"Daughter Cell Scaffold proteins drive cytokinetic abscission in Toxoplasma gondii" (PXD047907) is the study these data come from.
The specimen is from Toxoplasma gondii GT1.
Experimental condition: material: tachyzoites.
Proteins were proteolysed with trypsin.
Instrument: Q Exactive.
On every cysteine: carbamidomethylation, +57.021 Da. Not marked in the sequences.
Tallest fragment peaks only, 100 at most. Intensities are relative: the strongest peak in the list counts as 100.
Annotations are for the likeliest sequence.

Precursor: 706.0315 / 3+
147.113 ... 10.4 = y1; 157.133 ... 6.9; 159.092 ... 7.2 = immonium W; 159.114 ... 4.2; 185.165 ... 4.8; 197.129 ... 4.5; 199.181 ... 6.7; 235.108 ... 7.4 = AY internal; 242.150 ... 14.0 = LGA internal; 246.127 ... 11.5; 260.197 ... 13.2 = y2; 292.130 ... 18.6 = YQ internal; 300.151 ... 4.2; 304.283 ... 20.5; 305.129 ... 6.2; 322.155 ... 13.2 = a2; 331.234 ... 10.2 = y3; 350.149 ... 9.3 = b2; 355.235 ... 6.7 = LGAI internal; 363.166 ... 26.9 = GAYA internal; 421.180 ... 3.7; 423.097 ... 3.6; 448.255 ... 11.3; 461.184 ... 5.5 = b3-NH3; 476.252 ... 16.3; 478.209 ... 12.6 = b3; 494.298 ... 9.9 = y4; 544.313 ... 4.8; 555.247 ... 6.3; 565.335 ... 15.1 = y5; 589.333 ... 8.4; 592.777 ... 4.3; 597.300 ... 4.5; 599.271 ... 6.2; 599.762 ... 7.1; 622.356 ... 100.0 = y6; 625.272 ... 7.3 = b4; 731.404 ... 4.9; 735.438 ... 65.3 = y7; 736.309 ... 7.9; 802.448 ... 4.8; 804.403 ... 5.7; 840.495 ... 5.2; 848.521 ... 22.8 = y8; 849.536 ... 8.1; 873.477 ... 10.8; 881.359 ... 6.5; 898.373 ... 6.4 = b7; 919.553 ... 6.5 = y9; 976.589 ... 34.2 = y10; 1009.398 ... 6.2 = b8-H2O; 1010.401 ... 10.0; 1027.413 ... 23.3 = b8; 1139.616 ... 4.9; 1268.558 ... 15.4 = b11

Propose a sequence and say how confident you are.
WYQFTGDELGAILGAYAIK (confident, 99%)

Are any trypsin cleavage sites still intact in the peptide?
The peptide contains none.

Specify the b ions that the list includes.
b2, b3, b4, b7, b8 and b11.

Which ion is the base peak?
Identity of m/z 622.356: y6 - the last 6 residues (GAYAIK), charge 1+.

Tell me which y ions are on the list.
y1, y2, y3, y4, y5, y6, y7, y8, y9 and y10.